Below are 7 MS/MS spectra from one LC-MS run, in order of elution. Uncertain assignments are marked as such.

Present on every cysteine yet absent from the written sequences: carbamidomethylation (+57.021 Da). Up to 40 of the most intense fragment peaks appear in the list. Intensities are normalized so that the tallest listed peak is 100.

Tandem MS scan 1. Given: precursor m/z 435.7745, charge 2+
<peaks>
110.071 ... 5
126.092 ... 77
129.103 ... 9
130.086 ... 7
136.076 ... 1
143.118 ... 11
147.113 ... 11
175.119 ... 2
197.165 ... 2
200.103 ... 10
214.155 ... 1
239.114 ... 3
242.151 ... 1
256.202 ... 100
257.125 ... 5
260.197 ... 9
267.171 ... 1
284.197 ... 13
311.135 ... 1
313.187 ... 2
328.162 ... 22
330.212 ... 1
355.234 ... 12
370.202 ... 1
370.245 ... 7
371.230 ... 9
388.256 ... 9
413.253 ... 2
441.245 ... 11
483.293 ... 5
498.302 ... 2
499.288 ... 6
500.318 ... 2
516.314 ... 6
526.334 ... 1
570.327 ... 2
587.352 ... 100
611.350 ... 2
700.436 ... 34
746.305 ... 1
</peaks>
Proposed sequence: (+42.01)-KLAQQIK - high, 99%
Mods: acetylation on the N-terminus
Monoisotopic mass: 869.5335 Da
Matched intensity: 80%
What each peak is:
587.352,y5
256.202,a2
700.436,y6
328.162,AQQ internal
284.197,b2
355.234,b3
441.245,LAQQ internal
147.113,y1
143.118,a1
200.103,AQ internal
371.230,y3-NH3
388.256,y3
260.197,y2
129.103,y1-H2O
130.086,y1-NH3
370.245,y3-H2O
516.314,y4
499.288,y4-NH3
257.125,QQ internal
483.293,b4
498.302,y4-H2O
611.350,b5
570.327,y5-NH3
313.187,LAQ internal
242.151,b4 2+
267.171,b2-NH3

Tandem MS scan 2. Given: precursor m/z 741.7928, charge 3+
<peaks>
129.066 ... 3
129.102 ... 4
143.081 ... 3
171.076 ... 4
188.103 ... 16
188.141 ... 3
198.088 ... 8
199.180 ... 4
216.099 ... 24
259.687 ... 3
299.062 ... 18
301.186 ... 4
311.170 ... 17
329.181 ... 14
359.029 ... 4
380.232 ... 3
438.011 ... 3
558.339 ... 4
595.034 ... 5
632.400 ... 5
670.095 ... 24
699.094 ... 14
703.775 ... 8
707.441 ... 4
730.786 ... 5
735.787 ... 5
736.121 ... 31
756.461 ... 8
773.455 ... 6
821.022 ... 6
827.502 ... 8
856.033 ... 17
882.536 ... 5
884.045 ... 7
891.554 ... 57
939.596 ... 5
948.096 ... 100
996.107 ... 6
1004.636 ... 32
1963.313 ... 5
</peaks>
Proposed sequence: NTIIAAKKVLRLEEREVLK - fairly high, 90%
Mods: none
Monoisotopic mass: 2222.3474 Da
Matched intensity: 80%
What each peak is:
948.096,y16 2+
891.554,y15 2+
1004.636,y17 2+
736.121,precursor-NH3 3+
216.099,b2
670.095,y17 3+
856.033,y14 2+
311.170,b3-H2O
188.103,a2
329.181,b3
198.088,b2-H2O
756.461,y12 2+
703.775,y18 3+
773.455,y6
996.107,y17-NH3 2+
735.787,precursor-H2O 3+
939.596,b9
882.536,y15-H2O 2+
632.400,y16 3+
301.186,a3
129.102,y1-H2O
143.081,AA internal

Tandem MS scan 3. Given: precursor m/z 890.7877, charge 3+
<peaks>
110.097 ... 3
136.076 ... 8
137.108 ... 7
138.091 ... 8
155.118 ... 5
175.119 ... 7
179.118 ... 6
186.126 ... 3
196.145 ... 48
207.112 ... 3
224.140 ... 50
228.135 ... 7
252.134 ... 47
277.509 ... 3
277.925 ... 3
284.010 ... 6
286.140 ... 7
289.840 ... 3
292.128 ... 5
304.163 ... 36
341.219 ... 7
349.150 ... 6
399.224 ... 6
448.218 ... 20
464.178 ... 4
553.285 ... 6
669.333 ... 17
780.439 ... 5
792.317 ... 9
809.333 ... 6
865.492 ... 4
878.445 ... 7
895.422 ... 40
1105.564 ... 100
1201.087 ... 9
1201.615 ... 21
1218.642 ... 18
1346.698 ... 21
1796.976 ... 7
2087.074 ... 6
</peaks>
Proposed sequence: (+42.01)-LNNDDNVDGLLVQLPLPEHIDER - fairly high, 90%
Mods: acetylation on the N-terminus
Monoisotopic mass: 2669.3297 Da
Matched intensity: 64%
What each peak is:
1105.564,y9
252.134,b2-H2O
895.422,y7
304.163,y2
1201.615,y10-NH3
1346.698,y11
448.218,y7 2+
1218.642,y10
669.333,y5
1201.087,y21 2+
175.119,y1
228.135,VQ internal
341.219,LVQ internal
286.140,DGL internal
553.285,y9 2+
809.333,b7-H2O
399.224,DGLL internal

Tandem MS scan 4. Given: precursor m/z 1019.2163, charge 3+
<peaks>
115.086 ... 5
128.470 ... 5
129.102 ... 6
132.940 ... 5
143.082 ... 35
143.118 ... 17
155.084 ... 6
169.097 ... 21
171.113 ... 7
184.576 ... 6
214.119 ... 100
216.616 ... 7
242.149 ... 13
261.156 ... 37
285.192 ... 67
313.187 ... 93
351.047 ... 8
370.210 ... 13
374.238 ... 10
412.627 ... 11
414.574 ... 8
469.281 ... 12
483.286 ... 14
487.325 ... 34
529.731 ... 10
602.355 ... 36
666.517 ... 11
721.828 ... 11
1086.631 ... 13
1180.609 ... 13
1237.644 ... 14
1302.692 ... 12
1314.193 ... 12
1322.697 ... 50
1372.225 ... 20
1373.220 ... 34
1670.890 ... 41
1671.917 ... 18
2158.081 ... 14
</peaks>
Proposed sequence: AAAVVGINSETIMKPASISEEELLN(+0.98)LINK - fairly high, 90%
Mods: deamidation on N25
Monoisotopic mass: 3054.6159 Da
Matched intensity: 77%
What each peak is:
214.119,b3
313.187,b4
285.192,a4
1322.697,y24 2+
1670.890,y15
261.156,y2
602.355,y5
143.082,b2
487.325,y4
169.097,PA internal
1372.225,y25 2+
143.118,AV-CO internal
1237.644,y22 2+
1180.609,y21 2+
242.149,AAV internal
469.281,b6
1302.692,y11
1314.193,y24-NH3 2+
374.238,y3
171.113,AV internal
129.102,y1-H2O
115.086,a2

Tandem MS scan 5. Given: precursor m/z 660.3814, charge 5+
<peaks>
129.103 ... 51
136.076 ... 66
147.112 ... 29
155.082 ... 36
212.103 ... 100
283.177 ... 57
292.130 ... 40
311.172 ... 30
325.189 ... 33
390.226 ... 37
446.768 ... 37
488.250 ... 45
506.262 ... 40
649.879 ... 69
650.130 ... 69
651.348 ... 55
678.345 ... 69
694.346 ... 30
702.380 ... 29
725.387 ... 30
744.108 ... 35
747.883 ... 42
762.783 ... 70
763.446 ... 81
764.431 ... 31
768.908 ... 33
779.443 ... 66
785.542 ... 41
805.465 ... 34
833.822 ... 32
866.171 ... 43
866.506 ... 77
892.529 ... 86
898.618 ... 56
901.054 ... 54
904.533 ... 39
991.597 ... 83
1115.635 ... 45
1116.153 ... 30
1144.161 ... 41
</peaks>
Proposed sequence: AGYITPVPGGVGPMTVAMLMKNTIIAAKKVLR - fairly high, 90%
Mods: none
Monoisotopic mass: 3296.8539 Da
Matched intensity: 41%
What each peak is:
212.103,PGG internal
892.529,y16-NH3 2+
866.506,y25 3+ isotope
762.783,y21 3+
136.076,imm. Y
898.618,y8
901.054,y16 2+
488.250,b5-H2O
866.171,y25 3+
785.542,y7
292.130,b3
506.262,b5
833.822,y24 3+
311.172,VPGG internal
702.380,b7

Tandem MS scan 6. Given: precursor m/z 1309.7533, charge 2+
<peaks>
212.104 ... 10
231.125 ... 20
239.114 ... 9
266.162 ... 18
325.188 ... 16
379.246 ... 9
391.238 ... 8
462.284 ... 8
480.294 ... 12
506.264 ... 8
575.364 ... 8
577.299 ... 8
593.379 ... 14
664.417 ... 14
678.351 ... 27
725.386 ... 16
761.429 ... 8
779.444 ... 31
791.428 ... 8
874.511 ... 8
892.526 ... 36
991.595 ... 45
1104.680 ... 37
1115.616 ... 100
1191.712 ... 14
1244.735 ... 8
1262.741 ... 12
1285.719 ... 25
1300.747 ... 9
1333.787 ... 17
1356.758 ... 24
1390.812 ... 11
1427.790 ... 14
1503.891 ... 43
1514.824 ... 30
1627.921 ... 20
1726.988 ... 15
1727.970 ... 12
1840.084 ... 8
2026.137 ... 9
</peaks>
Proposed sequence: KHTILADIVISAAGIPNLITADMIK - high, 98%
Mods: none
Monoisotopic mass: 2617.4877 Da
Matched intensity: 92%
What each peak is:
1115.616,y10
991.595,b9
1503.891,b15
1104.680,b10
892.526,b8
779.444,b7
1514.824,y15
678.351,y6
1285.719,y12
1356.758,y13
1627.921,y16
266.162,b2
1333.787,b13
325.188,IPN internal
1726.988,y17
1191.712,b11
1427.790,y14
593.379,b5
664.417,b6
1262.741,b12
480.294,b4
1390.812,b14
212.104,PN internal
2026.137,y20
239.114,HT internal
1300.747,precursor-H2O 2+
577.299,y5
575.364,b5-H2O
1840.084,y18
462.284,b4-H2O
1244.735,b12-H2O
391.238,y3
506.264,y4
761.429,b7-H2O
874.511,b8-H2O
791.428,y7

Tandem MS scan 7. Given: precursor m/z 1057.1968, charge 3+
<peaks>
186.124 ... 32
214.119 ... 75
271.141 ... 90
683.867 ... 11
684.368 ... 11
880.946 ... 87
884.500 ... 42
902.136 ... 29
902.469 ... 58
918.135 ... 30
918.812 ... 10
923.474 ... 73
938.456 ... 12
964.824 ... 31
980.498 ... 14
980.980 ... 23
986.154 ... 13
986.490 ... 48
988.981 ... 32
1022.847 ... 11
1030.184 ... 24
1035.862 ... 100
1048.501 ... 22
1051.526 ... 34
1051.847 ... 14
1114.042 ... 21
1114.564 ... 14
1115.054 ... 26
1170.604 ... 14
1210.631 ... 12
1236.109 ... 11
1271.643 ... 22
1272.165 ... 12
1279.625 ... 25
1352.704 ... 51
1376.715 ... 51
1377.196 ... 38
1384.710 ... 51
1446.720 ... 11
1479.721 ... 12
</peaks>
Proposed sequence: NVGM(+15.99)PIAMLLHTDGAHERPGGDATVTISHR - low, 45%; or NVGMPIAM(+15.99)LLHTDGAHERPGGDATVTISHR - low, 40%
The fragments leave the site open.
What each peak is (best match):
1035.862,precursor-CH4SO 3+
271.141,b3
880.946,y17 2+
214.119,b2
1376.715,y26 2+
884.500,y8
1377.196,b27-H2O 2+
1051.526,precursor-NH3 3+
186.124,a2
988.981,y19 2+
1271.643,y24 2+
1048.501,b20-H2O 2+
1114.042,y21 2+
1170.604,y22 2+
980.498,b18 2+
986.154,y28 3+
1210.631,y12
938.456,y18 2+
1236.109,y23 2+
684.368,y13 2+ isotope
683.867,y13 2+

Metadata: The origin of the sample is Homo sapiens. Digestion was done with trypsin. MS/MS fragmentation: HCD.